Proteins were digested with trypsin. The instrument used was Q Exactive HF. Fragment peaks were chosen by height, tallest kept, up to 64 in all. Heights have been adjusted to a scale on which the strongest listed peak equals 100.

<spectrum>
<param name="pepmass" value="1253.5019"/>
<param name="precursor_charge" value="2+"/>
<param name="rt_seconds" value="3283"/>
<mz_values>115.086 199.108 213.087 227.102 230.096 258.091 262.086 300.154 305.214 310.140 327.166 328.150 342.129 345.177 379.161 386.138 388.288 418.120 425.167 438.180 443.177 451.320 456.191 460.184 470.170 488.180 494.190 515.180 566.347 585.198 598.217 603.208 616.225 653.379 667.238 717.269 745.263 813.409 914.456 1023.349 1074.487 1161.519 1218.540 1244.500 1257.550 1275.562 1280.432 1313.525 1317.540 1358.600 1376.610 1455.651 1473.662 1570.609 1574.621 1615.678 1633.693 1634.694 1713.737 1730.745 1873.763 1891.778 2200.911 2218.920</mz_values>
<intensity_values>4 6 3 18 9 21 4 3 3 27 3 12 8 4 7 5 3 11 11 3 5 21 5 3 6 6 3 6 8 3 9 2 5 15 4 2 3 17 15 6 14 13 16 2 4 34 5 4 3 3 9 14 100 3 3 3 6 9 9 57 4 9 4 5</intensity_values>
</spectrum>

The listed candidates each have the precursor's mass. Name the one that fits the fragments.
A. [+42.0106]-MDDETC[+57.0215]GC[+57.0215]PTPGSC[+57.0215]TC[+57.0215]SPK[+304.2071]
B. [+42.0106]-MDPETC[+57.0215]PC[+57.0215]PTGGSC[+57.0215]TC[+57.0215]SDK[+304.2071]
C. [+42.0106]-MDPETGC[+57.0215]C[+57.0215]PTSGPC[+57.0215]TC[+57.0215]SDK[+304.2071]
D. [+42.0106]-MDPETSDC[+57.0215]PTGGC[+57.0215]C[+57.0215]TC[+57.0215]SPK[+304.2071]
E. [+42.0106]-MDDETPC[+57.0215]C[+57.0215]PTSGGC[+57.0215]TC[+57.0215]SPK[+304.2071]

Candidate B. b and y ions that find a matching peak: 1 for A, 16 for B, 9 for C, 4 for D and 1 for E.

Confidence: almost certain
Ions assigned: 451.320 y1, 566.347 y2, 653.379 y3, 813.409 y4, 914.456 y5, 1074.487 y6, 1161.519 y7, 1218.540 y8, 1275.562 y9, 1376.610 y10, 1473.662 y11, 1633.693 y12, 1730.745 y13, 386.138 b3, 515.180 b4, 616.225 b5, 1257.550 y9-H2O, 1358.600 y10-H2O, 1455.651 y11-H2O, 1615.678 y12-H2O, 1873.763 y14-NH3, 2200.911 y17-NH3, 598.217 b5-H2O, 1244.500 precursor-H2O^2+, 199.108 internal-PT, 213.087 internal-DP, 227.102 internal-PE, 230.096 internal-C[+57.0215]P-CO, 258.091 internal-C[+57.0215]P, 262.086 internal-TC[+57.0215], 310.140 internal-PET-H2O, 328.150 internal-PET, 342.129 internal-DPE, 418.120 internal-C[+57.0215]PC[+57.0215], 443.177 internal-DPET, 456.191 internal-PC[+57.0215]PT, 488.180 internal-PETC[+57.0215], 745.263 internal-PETC[+57.0215]PC[+57.0215], 305.214 whole tag, 1634.694 y12 isotope